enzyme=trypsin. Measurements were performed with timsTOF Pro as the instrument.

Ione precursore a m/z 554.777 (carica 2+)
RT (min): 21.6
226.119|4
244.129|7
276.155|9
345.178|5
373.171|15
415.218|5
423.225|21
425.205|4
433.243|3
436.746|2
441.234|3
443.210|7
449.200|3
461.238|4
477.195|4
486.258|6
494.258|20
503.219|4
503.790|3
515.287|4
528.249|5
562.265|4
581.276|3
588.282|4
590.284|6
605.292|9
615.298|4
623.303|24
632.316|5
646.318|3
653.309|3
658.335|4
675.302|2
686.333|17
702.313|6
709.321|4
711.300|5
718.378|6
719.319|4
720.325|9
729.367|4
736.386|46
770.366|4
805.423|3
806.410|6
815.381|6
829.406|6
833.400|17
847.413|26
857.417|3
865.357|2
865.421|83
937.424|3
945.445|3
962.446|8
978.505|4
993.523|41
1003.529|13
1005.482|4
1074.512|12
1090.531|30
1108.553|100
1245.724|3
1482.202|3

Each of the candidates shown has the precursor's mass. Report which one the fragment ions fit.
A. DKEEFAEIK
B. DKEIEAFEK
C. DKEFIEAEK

DKEIEAFEK, candidate B.

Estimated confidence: 99%
Fragment assignments: 276.155 y2, 423.225 y3, 494.258 y4, 623.303 y5, 736.386 y6, 865.421 y7, 993.523 y8, 244.129 b2, 373.171 b3, 486.258 b4, 615.298 b5, 686.333 b6, 833.400 b7, 962.446 b8, 605.292 y5-H2O, 718.378 y6-H2O, 847.413 y7-H2O, 226.119 b2-H2O, 345.178 a3, 658.335 a6, 1108.553 prec, 443.210 int(EIEA), 461.238 int(IEAF), 477.195 int(EAFE)